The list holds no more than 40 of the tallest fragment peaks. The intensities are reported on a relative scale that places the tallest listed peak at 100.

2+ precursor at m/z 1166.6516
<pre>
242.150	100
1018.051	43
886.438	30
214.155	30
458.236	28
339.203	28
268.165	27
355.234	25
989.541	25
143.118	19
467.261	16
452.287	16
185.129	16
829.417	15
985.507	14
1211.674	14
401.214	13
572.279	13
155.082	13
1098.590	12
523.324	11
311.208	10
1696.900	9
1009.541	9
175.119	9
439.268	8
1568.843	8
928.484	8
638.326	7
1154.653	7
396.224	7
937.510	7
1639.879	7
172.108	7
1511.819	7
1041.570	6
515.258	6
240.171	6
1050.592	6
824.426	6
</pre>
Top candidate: IAIPGLAGAGNSVLLVSNLNPE(+57.02)R
Estimated probability: 65%
Lower-ranked matches: other, 35%
Measured neutral mass: 2331.289 Da
Ion assignments: 175.119: y1 | 458.236: y3 | 572.279: y4 | 886.438: y7 | 985.507: y8 | 1098.590: y9 | 1211.674: y10 | 1511.819: y13 | 1568.843: y14 | 1639.879: y15 | 1696.900: y16 | 1018.051: y20^2+ | 185.129: b2 | 452.287: b5 | 1009.541: y20-NH3^2+ | 242.150: internal GLA | 268.165: internal IPG | 339.203: internal AIPG | 396.224: internal PGLAG | 467.261: internal PGLAGA

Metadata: The biological material was derived from Homo sapiens. Experimental condition: material: CD4+ T helper cells (TH0 culture); treatment: UV crosslinking; extract: oligo-dT RNA interactome capture eluate, RNase treated. The protein sample was treated with trypsin for digestion. Fragmentation: HCD; instrument: Q Exactive HF.